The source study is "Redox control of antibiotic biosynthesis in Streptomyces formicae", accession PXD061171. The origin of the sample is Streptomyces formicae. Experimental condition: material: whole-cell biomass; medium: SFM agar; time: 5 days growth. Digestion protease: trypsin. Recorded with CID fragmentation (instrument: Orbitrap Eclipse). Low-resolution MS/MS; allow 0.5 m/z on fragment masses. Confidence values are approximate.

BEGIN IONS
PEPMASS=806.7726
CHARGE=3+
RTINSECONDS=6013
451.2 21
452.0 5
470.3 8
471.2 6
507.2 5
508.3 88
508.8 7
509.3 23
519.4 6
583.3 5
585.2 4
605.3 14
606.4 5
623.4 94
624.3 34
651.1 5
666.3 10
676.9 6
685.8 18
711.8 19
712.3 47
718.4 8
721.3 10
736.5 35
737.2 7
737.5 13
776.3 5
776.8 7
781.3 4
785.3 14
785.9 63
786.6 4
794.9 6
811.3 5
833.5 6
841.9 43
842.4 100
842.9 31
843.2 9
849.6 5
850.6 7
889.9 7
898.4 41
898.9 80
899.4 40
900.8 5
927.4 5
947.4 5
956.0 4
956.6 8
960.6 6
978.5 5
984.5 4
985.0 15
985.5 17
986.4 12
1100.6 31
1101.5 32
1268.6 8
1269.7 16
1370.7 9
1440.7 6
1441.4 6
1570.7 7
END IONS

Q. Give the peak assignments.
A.
  451.2 y(1) +K[TMTpro]
  508.3 y(2) +G
  623.4 y(3) +D
  736.5 y(4) +L
  849.6 y(5) +L
  978.5 y(6) +E
  519.4 b(2) +[TMTpro]-TL
  666.3 b(3) +F
  781.3 b(4) +D
  985.5 b(6) +GF
  1100.6 b(7) +D
  1268.6 b(9) +PA
  685.8 b(10)²⁺ +T
  1440.7 b(11) +A
  721.3 b(11)²⁺
  785.3 b(12)²⁺ +E
  842.4 b(13)²⁺ +L
  898.9 b(14)²⁺ +L
  956.0 b(15)²⁺ +D
  984.5 b(16)²⁺ +G
  605.3 y(3)-H2O
  718.4 y(4)-H2O
  960.6 y(6)-H2O
  711.8 b(11)-H2O²⁺
  624.3 y(3) isotope
  986.4 b(6) isotope

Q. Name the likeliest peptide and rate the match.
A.
1. [TMTpro]-TLFDGFDPATAELLDGK[TMTpro] (0.99)

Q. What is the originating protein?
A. Putative oxidoreductase (KY5_6139, A0A291QI11), residues 2 to 18.